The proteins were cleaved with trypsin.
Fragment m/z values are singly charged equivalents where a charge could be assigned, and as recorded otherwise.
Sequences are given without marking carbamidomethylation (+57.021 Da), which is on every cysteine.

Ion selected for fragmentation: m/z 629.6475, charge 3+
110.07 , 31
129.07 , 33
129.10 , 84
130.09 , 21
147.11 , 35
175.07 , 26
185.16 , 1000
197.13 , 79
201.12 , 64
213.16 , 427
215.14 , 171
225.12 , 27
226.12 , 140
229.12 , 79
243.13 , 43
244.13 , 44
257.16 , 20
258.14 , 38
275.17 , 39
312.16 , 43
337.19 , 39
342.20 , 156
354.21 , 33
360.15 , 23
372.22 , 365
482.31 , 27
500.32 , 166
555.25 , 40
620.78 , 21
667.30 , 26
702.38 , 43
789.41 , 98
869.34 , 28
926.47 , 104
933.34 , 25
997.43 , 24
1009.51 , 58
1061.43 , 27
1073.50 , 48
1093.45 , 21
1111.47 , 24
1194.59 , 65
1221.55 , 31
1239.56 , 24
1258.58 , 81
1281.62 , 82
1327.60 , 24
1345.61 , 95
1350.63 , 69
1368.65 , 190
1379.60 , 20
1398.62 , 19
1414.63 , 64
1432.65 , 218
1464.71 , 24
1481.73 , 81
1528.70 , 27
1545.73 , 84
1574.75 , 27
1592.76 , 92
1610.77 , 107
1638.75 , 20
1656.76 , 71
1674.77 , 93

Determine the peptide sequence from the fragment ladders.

A precursor at m/z 629.6475 with charge 3+ means a neutral mass of 1885.921 Da.

With water plus a proton (19.018) as the starting point, the y ladder from the C-terminus reads:
y1 147.11: +128.09 = K
y2 275.17: +128.06 = Q
y3 372.22: +97.05 = P
y4 500.32: +128.10 = K
y6 702.38: +202.06 = perhaps A + M, or D + S (order unknown)
y7 789.41: +87.03 = S
y8 926.47: +137.06 = H
y9 1073.50: +147.03 = M(+15.99)
y11 1258.58: +185.08 = perhaps A + N, or G + Q (order unknown)
y12 1345.61: +87.03 = S
y13 1432.65: +87.04 = S
y14 1545.73: +113.08 = L/I
y15 1674.77: +129.04 = E
Subtracting the last y ion from MH+: 212.16 = perhaps L/I + V (order unknown)

Start at 1.007 (a proton) and follow the b series from the N-terminus:
b2 213.16: +212.15 = perhaps L/I + V (order unknown)
b3 342.20: +129.04 = E

Result: <212.15>ELSS<185.08>M(ox)HS<202.06>KPQK, incomplete where a mass is shown. I and L are not distinguished.

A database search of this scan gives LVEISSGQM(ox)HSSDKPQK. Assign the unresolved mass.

212.15 Da is LV, whose residues add up to 212.152.
185.08 Da is GQ, whose residues add up to 185.080.
202.06 Da is SD, whose residues add up to 202.059.
Total: 1885.920 Da calculated, 1885.921 Da from the precursor.

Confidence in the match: almost certain, 99%
Fragment annotation: 110.07 (immonium H) | 129.10 (y1-H2O) | 130.09 (y1-NH3) | 147.11 (y1) | 175.07 (internal SS) | 185.16 (a2) | 201.12 (internal IS) | 213.16 (b2) | 215.14 (internal EI-CO) | 225.12 (internal EI-H2O) | 226.12 (internal PQ) | 229.12 (internal VE) | 243.13 (internal EI) | 244.13 (internal DK) | 257.16 (y2-H2O) | 258.14 (y2-NH3) | 275.17 (y2) | 342.20 (b3) | 354.21 (y3-H2O) | 360.15 (internal SSGQ) | 372.22 (y3) | 482.31 (y4-H2O) | 500.32 (y4) | 620.78 (y11-H2O^2+) | 702.38 (y6) | 789.41 (y7) | 926.47 (y8) | 1009.51 (y9-CH4SO) | 1073.50 (y9) | 1194.59 (y11-CH4SO) | 1258.58 (y11) | 1281.62 (y12-CH4SO) | 1327.60 (y12-H2O) | 1345.61 (y12) | 1368.65 (y13-CH4SO) | 1414.63 (y13-H2O) | 1432.65 (y13) | 1481.73 (y14-CH4SO) | 1528.70 (y14-NH3) | 1545.73 (y14) | 1610.77 (y15-CH4SO) | 1656.76 (y15-H2O) | 1674.77 (y15)